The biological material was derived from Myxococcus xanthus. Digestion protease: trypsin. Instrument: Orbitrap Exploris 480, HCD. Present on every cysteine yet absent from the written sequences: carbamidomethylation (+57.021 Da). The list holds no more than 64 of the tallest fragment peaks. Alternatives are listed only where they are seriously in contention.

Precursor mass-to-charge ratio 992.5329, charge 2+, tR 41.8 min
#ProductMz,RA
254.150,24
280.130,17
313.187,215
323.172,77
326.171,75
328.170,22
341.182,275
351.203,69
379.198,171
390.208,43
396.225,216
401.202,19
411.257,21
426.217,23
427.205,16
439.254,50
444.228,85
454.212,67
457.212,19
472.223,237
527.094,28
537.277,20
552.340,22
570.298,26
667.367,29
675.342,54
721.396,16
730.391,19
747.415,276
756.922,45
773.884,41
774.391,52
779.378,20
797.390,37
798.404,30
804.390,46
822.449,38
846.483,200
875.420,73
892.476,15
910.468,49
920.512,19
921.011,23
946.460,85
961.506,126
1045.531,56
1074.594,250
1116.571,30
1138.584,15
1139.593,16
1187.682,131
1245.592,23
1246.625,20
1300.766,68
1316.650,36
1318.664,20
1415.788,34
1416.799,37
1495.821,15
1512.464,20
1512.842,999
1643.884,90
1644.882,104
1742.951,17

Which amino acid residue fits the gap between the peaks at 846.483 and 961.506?
Gap: 115.023 | Match: aspartate (D) | Residue mass: 115.027

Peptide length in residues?
Residue count: 18.

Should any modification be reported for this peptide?
No, nothing to report.

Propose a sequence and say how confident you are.
SGPVMPDLIIDVPLFSQR, probability 99%

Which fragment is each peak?
254.150 internal GPV
313.187 a4+
323.172 b4-H2O+
326.171 internal PDL
328.170 internal PVM
341.182 b4+
390.208 y3+
439.254 internal PDLI
444.228 a5+
454.212 b5-H2O+
457.212 internal MPDL
472.223 b5+
537.277 y4+
552.340 internal PDLII
667.367 internal PDLIID
730.391 y6-NH3+
747.415 y6+
756.922 y13++
779.378 b8-H2O+
797.390 b8+
822.449 y14++
846.483 y7+
910.468 b9+
920.512 y16++
921.011 y16++ isotope
961.506 y8+
1074.594 y9+
1138.584 b11+
1139.593 b11+ isotope
1187.682 y10+
1300.766 y11+
1415.788 y12+
1416.799 y12+ isotope
1495.821 y13-NH3+
1512.842 y13+
1643.884 y14+
1644.882 y14+ isotope
1742.951 y15+

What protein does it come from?
Immunity MXAN-0049 protein domain-containing protein (MXAN_2099, Q1DAJ6), residues 21 to 38.

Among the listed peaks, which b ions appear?
b4, b5, b8, b9 and b11.

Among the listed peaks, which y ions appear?
y3, y4, y6, y7, y8, y9, y10, y11, y12, y13, y14, y15 and y16.